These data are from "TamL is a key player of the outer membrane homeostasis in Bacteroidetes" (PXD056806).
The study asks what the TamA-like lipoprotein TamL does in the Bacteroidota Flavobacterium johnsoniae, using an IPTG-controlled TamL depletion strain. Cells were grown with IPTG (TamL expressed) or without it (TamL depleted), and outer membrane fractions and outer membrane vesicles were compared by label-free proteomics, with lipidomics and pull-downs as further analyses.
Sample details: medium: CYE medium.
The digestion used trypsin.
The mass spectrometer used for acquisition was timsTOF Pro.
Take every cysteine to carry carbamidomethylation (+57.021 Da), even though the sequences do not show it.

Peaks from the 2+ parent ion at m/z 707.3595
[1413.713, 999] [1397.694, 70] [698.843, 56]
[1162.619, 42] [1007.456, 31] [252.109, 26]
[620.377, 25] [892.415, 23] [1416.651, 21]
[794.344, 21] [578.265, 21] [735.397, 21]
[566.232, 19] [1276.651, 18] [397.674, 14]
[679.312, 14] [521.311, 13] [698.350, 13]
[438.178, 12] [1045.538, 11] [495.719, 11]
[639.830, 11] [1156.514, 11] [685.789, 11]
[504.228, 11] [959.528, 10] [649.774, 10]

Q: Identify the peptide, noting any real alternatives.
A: HNGEQLDVNFIK, 0.99

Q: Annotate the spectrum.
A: b2 = 252.109 | b7 2+ = 397.674 | b4 = 438.178 | b9-NH3 2+ = 495.719 | b9 2+ = 504.228 | y4 = 521.311 | b5 = 566.232 | y5 = 620.377 | b6 = 679.312 | parent-H2O 2+ = 698.350 | parent-NH3 2+ = 698.843 | y6 = 735.397 | b7 = 794.344 | y8-NH3 = 959.528 | b9 = 1007.456 | y10 = 1162.619 | y11 = 1276.651 | parent = 1413.713

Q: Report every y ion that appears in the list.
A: y4, y5, y6, y10 and y11.

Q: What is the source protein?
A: Uncharacterized protein (SAMN05444388_108190, A0A1M6PS44), residues 26 to 37 (not unique: other genes encoding it, 1).

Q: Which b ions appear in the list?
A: b2, b4, b5, b6, b7 and b9.

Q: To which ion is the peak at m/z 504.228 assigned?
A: The ion b9 2+ accounts for m/z 504.228: the first 9 residues (HNGEQLDVN), charge 2+.